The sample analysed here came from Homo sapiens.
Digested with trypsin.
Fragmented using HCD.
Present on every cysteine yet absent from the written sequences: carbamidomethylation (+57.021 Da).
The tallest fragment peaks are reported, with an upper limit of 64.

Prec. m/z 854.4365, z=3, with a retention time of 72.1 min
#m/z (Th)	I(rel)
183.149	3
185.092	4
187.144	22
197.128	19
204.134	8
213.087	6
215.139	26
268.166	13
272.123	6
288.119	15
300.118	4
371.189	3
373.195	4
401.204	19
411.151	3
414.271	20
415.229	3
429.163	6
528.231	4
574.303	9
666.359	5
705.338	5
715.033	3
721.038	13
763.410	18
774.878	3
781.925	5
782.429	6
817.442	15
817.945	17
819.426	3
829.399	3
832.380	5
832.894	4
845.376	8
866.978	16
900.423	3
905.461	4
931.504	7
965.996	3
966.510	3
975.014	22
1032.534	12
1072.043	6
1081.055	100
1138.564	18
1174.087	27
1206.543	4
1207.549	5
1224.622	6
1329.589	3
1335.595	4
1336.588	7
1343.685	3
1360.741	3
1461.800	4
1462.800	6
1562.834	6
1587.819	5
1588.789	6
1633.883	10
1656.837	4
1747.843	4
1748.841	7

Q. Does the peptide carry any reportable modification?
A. Nope.

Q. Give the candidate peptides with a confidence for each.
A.
* LTADPDSEVATTSLRVSLMCPLGK 99%

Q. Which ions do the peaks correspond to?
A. 185.092: int. DP-CO; 187.144: a2+; 197.128: b2-H2O+; 204.134: y2+; 213.087: int. DP; 215.139: b2+; 268.166: b3-H2O+; 288.119: int. TAD; 300.118: int. PDS; 401.204: b4+; 414.271: y4+; 429.163: int. PDSE; 528.231: int. PDSEV; 574.303: y5+; 705.338: y6+; 781.925: y14++; 782.429: y14++ isotope; 817.442: y15++; 817.945: y15++ isotope; 866.978: y16++; 905.461: y8+; 931.504: y17++; 966.510: y18-NH3++; 975.014: y18++; 1032.534: y19++; 1072.043: y20-H2O++; 1081.055: y20++; 1138.564: y21++; 1174.087: y22++; 1224.622: y23++; 1360.741: y12+; 1461.800: y13+; 1462.800: y13+ isotope; 1562.834: y14+; 1633.883: y15+; 1656.837: b16+

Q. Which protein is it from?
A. E3 SUMO-protein ligase PIAS3 (PIAS3, Q9Y6X2), residues 308 to 331.

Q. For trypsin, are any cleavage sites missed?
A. Missed sites: 1, after R15.